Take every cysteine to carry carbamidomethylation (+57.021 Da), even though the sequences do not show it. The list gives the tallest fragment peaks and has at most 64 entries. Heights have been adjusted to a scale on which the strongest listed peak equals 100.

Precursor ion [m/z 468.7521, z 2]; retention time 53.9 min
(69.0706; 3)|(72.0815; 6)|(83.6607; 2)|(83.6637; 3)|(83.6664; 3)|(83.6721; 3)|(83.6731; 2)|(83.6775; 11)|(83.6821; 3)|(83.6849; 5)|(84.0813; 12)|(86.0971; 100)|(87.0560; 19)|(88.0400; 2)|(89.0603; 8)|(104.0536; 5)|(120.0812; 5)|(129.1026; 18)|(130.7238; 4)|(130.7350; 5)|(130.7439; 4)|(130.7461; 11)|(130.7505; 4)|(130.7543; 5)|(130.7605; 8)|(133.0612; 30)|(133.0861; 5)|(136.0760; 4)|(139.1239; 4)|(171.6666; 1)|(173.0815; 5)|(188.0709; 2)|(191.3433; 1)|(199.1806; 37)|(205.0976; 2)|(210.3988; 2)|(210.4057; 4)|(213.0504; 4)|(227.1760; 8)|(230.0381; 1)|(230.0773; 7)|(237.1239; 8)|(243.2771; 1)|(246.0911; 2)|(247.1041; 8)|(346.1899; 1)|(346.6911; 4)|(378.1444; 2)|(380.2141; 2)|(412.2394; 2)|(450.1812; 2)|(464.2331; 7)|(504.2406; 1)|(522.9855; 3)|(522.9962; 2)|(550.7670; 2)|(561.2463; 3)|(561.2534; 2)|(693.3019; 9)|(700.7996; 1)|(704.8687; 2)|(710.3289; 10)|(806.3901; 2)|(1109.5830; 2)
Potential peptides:
1. ILKGFMNN - 0.95
Chemical formula: C42H69N11O11S
Share of listed intensity explained: 60%
Bond coverage: 4 of 7
Taxon: Homo sapiens
Observed mass: 935.490 Da
Fragment ions: y1 = 133.0612, y2 = 247.1041, y3 = 378.1444, y6 = 710.3289, b2 = 227.1760, y2-NH3 = 230.0773, y6-NH3 = 693.3019, y7-NH3 = 806.3901, a2 = 199.1806, GF internal = 205.0976, MN internal = 246.0911, GFMN internal = 450.1812, KGFM internal = 464.2331, immonium K-NH3 = 84.0813, immonium L/I = 86.0971, immonium N = 87.0560, immonium M = 104.0536, immonium F = 120.0812

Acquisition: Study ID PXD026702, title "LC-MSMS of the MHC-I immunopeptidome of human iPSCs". The sample originates from Homo sapiens. Digestion enzyme: none used. Acquired on Q Exactive HF.